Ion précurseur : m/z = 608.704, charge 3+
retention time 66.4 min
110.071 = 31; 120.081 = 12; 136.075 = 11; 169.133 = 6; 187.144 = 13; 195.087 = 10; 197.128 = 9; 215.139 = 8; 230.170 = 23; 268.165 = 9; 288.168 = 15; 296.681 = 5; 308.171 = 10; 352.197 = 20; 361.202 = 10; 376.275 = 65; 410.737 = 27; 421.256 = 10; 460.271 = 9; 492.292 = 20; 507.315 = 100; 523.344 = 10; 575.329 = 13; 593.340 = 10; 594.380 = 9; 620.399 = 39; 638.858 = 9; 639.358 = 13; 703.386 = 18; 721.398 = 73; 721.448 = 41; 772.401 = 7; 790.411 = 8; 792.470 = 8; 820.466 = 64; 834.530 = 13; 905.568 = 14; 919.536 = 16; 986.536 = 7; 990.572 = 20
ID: HGILATQVVALTLMK(+229.16), firm, 99%
Formula: C80[13C]4H147N20[15N]O21S; Calculated monoisotopic mass: 1823.0906 Da; Cleavages seen: 13 of 14; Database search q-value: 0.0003; From protein: L-gulonolactone oxidase (Gulo, P58710); Location: 133-147; Order not shown by the fragments: H1-G2
Assigned peaks: imm. H 110.071, int LT-CO 187.144, b2 195.087, int LT-H2O 197.128, int LT 215.139, tag ion 230.170, b6-H2O++ 288.168, b3 308.171, b7-H2O++ 352.197, b7++ 361.202, y1 376.275, b8++ 410.737, b4 421.256, b9++ 460.271, b5 492.292, y2 507.315, b6-H2O 575.329, b6 593.340, y3 620.399, b7-H2O 703.386, b7 721.398, y4 721.448, a8 792.470, b8 820.466, y5 834.530, y6 905.568, b9 919.536, b10 990.572

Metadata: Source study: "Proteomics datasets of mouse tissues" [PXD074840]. Sample species: Mus musculus. Sample conditions: strain: C57BL/6N; sex: male and female mixed in TMT set. Enzymatic digestion was performed using trypsin. Instrument and fragmentation method: Orbitrap Exploris 240, HCD.